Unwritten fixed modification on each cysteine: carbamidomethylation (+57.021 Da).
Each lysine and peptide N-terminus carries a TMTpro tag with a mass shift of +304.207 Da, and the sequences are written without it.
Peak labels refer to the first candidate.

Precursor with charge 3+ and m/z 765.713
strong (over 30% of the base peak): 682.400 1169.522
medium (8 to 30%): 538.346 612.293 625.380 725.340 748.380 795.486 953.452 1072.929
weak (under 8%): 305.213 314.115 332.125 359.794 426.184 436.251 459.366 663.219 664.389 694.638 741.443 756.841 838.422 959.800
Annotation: 305.213 (tag ion), 314.115 (int PSM(ox)-H2O), 332.125 (int PSM(ox)), 436.251 (b1), 538.346 (y2), 625.380 (y3), 664.389 (y4-H2O), 682.400 (y4), 725.340 (b4), 795.486 (y5), 838.422 (b5), 953.452 (b6), 1169.522 (b8)
Call: MSDSLDTDPSM(ox)LGSSK, 98%
Mods: oxidation on M11; Matched intensity: 78%; From protein: Ras-related protein Rab-3B (RAB3B, P20337); Protein's organism: Homo sapiens; Residues the ladder does not order: S2-S4, T7-D8, P9-M11, S15-K16

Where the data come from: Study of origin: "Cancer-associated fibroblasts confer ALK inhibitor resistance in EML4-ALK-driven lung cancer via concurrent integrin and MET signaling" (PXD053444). Biological source: Homo sapiens. Sample conditions: run type: fraction series; extract: whole proteome (no phospho-enrichment); tmt channels: vehicle (DMSO) or ALK inhibitor (AL1), monoculture or coculture with fibroblasts, 4 replicates each; fraction: 10. The protease used was trypsin. Measurements were performed with Q Exactive as the instrument.